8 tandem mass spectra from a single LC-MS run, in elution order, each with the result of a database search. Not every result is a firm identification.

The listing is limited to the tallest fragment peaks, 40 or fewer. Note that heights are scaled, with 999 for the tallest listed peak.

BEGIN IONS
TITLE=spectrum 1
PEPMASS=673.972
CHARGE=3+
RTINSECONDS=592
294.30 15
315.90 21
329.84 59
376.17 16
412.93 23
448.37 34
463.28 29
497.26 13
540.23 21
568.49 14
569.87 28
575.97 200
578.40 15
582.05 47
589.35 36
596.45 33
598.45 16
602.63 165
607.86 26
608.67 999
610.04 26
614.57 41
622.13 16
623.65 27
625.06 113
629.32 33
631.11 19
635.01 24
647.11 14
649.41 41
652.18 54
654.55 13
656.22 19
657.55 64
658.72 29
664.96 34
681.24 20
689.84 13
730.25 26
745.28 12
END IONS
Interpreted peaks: nothing assigned
Sequence: no confident match
Measured neutral mass: 2018.894 Da

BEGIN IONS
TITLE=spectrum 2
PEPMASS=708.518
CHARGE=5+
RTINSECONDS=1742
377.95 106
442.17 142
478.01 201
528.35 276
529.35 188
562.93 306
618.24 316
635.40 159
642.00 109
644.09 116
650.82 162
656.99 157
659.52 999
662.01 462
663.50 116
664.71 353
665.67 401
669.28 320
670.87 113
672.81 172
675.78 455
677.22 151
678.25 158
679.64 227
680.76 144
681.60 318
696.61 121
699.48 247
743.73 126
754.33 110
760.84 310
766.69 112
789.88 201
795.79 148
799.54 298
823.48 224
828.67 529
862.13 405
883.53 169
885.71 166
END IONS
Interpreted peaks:
664.71: y16 3+
754.33: b6
789.88: b14-H3PO4 2+
823.48: y13 2+
828.67: y20 3+
862.13: y21 3+
883.53: b7
Sequence: [+229.1629]-VAEPGAEATS[+79.9663]S[+79.9663]TGEESGSEHPPAVPM[+15.9949]HNK[+229.1629] isolated at M+1
Conf.: 0.15
Could also be: [+229.1629]-VAEPGAEATSS[+79.9663]TGEES[+79.9663]GSEHPPAVPM[+15.9949]HNK[+229.1629] isolated at M+1 (confidence 0.10); [+229.1629]-VAEPGAEATS[+79.9663]STGEES[+79.9663]GSEHPPAVPM[+15.9949]HNK[+229.1629] isolated at M+1 (confidence 0.10); [+229.1629]-VAEPGAEATSSTGEES[+79.9663]GS[+79.9663]EHPPAVPM[+15.9949]HNK[+229.1629] isolated at M+1 (confidence 0.05)
Too few site-determining ions to place the modification firmly.
Measured neutral mass: 3537.554 Da (M+1 peak)

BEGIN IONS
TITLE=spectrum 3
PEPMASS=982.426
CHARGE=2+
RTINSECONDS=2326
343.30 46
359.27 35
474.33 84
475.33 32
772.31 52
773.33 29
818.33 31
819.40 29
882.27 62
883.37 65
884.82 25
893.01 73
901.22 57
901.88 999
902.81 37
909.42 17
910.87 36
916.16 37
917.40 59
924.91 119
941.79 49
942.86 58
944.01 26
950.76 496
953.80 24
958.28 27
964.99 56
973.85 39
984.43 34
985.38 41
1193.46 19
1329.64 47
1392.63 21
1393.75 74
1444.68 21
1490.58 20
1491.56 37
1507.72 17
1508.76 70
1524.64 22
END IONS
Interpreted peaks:
343.30: b1
359.27: y3
474.33: b2
475.33: b2 13C
772.31: b5
773.33: b5 13C
818.33: y6-H2O
882.27: y8-H3PO4
984.43: b7
1392.63: y13-H3PO4
1490.58: y13
1507.72: b12-H3PO4
Sequence: [+229.1629]-LMPSNPDSGM[+15.9949]YS[+79.9663]PSR
Conf.: 0.70
Could also be: [+229.1629]-LMPSNPDS[+79.9663]GM[+15.9949]YSPSR (confidence 0.05)
Too few site-determining ions to place the modification firmly.
Measured neutral mass: 1962.837 Da

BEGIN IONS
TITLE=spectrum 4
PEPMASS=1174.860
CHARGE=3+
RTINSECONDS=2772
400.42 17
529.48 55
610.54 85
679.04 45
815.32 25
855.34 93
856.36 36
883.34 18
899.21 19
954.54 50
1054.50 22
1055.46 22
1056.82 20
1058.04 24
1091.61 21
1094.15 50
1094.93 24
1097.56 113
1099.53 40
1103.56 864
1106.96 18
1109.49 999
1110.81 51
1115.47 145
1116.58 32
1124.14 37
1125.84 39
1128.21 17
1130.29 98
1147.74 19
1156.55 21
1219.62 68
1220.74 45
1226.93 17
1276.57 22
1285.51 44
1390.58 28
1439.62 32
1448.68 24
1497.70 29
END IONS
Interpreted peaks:
400.42: b2
529.48: b3
610.54: y9 2+
679.04: y10 2+
855.34: y5
856.36: y5 13C
1056.82: y17 2+
1058.04: y18-H3PO4 2+
1219.62: y9
1220.74: y9 13C
1285.51: b24-H3PO4 2+
Sequence: [+229.1629]-VAEPGAEATSS[+79.9663]TGEES[+79.9663]GSEHPPAVPMHNK[+229.1629] isolated at M+1
Conf.: 0.35
Could also be: [+229.1629]-VAEPGAEATS[+79.9663]STGEES[+79.9663]GSEHPPAVPMHNK[+229.1629] isolated at M+1 (confidence 0.25); [+229.1629]-VAEPGAEATSS[+79.9663]TGEESGS[+79.9663]EHPPAVPMHNK[+229.1629] isolated at M+1 (confidence 0.10); [+229.1629]-VAEPGAEATSS[+79.9663]T[+79.9663]GEESGSEHPPAVPMHNK[+229.1629] isolated at M+1 (confidence 0.05)
Too few site-determining ions to place the modification firmly.
Measured neutral mass: 3521.558 Da (M+1 peak)

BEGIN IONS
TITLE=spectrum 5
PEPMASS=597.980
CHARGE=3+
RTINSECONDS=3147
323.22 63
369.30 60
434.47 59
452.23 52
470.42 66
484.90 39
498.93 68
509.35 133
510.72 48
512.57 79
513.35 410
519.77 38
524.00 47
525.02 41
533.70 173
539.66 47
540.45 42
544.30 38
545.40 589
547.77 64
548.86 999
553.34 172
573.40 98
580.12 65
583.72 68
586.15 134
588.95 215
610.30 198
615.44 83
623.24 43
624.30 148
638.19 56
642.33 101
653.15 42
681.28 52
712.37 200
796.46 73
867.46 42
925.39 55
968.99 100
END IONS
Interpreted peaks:
369.30: y3
498.93: b7 2+
509.35: y5
545.40: b3
610.30: y6
615.44: y12-H2O 2+
624.30: y12 2+
642.33: b10 2+ or b4
712.37: b12 2+
796.46: y8
867.46: b6
925.39: y9
Sequence: [+229.1629]-MALPPQEDATAS[-18.0106]PPR
Conf.: 0.80
Could also be: [+229.1629]-MALPPQEDAT[-18.0106]ASPPR (confidence 0.05)
Too few site-determining ions to place the modification firmly.
Measured neutral mass: 1790.918 Da

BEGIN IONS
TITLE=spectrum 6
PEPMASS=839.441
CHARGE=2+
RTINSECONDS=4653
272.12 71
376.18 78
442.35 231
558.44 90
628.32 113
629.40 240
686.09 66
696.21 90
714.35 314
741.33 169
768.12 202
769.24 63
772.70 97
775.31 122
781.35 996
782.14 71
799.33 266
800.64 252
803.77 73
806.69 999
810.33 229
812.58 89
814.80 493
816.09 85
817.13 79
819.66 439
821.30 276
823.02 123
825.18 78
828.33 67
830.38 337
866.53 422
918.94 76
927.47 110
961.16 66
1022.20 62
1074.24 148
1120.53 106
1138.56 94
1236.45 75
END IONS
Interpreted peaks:
272.12: y2
376.18: y7-H2O 2+
442.35: y4
558.44: b3
628.32: b4-NH3
714.35: b5-H3PO4
812.58: b5
830.38: precursor-H2O 2+
866.53: y8
1120.53: y10
1138.56: b9-H3PO4
1236.45: b9
Sequence: [+229.1629]-QSISS[+79.9663]PVLDAVPR
Conf.: 0.70
Measured neutral mass: 1676.867 Da

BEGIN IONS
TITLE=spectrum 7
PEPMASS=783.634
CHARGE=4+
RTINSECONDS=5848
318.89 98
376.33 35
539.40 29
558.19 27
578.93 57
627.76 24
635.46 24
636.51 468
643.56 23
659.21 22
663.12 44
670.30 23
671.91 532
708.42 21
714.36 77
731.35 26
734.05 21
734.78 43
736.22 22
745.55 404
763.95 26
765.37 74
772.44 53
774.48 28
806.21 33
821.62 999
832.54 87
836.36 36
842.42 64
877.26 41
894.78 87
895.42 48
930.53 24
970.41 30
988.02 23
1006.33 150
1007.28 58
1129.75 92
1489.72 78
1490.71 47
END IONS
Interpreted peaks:
318.89: y3 2+
376.33: y1
539.40: y2
636.51: y3
671.91: b10 2+
714.36: b4
745.55: b11 2+
763.95: y11-H2O 2+
765.37: y4
772.44: y12-H3PO4 2+
821.62: y12 2+
836.36: y5
894.78: y13 2+
930.53: y14 2+
970.41: b6
988.02: y15 2+
1489.72: b11
1490.71: b11 13C
Sequence: [+229.1629]-NQEIQQGEDAFPPSS[+79.9663]PLFAEPYK[+229.1629] isolated at M+1
Conf.: 0.75
Could also be: [+229.1629]-NQEIQQGEDAFPPS[+79.9663]SPLFAEPYK[+229.1629] isolated at M+1 (confidence 0.20)
Too few site-determining ions to place the modification firmly.
Measured neutral mass: 3130.507 Da (M+1 peak)

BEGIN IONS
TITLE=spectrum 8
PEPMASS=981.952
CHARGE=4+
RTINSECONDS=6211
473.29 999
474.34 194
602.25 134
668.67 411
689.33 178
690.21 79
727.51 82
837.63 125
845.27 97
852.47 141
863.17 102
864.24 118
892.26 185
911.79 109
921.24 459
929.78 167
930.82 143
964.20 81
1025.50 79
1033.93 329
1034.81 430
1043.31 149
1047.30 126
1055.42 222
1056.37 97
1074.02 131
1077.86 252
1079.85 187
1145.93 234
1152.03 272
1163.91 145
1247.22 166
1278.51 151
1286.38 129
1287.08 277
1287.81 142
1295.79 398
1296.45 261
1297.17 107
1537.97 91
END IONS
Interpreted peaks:
473.29: y2
474.34: y2 13C
602.25: y3
668.67: y9 2+
689.33: y4
690.21: y4 13C
837.63: y12 2+
852.47: y5
892.26: b6
921.24: b15-H2O 2+ or y13 2+
929.78: b15 2+
1033.93: y15 2+
1043.31: b17 2+
1055.42: b7
1056.37: b7 13C
1077.86: b18-H3PO4 2+ or y16 2+
1163.91: y18 2+
1278.51: y20 2+
1295.79: b21 2+
Sequence: [+229.1629]-SEGFELYNNSTQN[+0.9840]GSPES[+79.9663]PQLPWAEYSEPK[+229.1629]
Conf.: 0.65
Could also be: [+229.1629]-SEGFELYNN[+0.9840]STQNGSPES[+79.9663]PQLPWAEYSEPK[+229.1629] (confidence 0.10); [+229.1629]-SEGFELYN[+0.9840]NSTQNGSPES[+79.9663]PQLPWAEYSEPK[+229.1629] (confidence 0.10)
Measured neutral mass: 3923.779 Da

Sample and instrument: Biological source: Homo sapiens. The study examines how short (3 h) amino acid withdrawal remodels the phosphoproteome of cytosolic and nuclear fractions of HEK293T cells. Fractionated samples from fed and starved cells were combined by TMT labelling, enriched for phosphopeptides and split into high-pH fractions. Sample details: strain: HEK293T; material: cells; extract: phosphopeptide enrichment (Fe-NTA); fraction: 5. The peptides result from digestion with trypsin. For these measurements the instrument was Orbitrap Fusion Lumos and fragmentation was done by CID. Fragment tolerance: 0.5 m/z.